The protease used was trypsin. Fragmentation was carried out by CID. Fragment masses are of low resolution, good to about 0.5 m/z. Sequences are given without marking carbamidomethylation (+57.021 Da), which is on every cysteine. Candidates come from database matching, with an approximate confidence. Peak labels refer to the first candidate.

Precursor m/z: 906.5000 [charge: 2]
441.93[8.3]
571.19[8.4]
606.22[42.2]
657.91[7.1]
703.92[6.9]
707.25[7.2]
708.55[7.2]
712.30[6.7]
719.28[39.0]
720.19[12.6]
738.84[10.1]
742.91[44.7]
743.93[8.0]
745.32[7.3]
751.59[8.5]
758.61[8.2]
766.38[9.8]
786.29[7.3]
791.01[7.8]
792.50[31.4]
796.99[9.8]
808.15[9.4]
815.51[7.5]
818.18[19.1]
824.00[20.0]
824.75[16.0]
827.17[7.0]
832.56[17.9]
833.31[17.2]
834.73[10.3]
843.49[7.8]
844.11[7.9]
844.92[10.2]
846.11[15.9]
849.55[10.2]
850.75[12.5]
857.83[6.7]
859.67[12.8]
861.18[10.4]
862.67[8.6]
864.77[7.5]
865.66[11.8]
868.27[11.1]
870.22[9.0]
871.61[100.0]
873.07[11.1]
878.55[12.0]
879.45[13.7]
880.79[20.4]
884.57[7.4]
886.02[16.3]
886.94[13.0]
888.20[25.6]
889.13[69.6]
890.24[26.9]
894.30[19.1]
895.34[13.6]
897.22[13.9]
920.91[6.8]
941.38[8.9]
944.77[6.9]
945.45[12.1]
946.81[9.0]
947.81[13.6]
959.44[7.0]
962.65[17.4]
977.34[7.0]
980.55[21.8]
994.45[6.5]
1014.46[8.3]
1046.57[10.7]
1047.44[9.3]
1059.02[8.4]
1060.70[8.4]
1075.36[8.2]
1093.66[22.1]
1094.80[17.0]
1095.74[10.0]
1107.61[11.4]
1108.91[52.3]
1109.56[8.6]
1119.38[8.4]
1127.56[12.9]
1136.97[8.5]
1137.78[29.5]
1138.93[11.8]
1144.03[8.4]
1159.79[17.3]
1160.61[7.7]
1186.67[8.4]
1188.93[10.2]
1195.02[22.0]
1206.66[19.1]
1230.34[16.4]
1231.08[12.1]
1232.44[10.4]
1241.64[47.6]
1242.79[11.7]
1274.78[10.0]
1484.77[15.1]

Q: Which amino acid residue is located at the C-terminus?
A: Lysine (K)

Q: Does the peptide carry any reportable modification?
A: None to report.

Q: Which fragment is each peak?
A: 606.22 is y_5, 719.28 is y_6, 720.19 is y_6 13C, 742.91 is y_13++, 766.38 is b_7, 792.50 is y_14++, 815.51 is y_7-NH3, 832.56 is y_7, 849.55 is b_8-H2O, 945.45 is y_8, 980.55 is b_9, 1046.57 is y_9, 1093.66 is b_10, 1094.80 is b_10 13C, 1159.79 is y_10, 1160.61 is y_10 13C, 1206.66 is b_11, 1274.78 is y_11, 1484.77 is y_13

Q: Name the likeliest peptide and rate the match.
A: LDVPIDLTLLLNQCGK
Confidence in the match: near certain
Other candidates: none close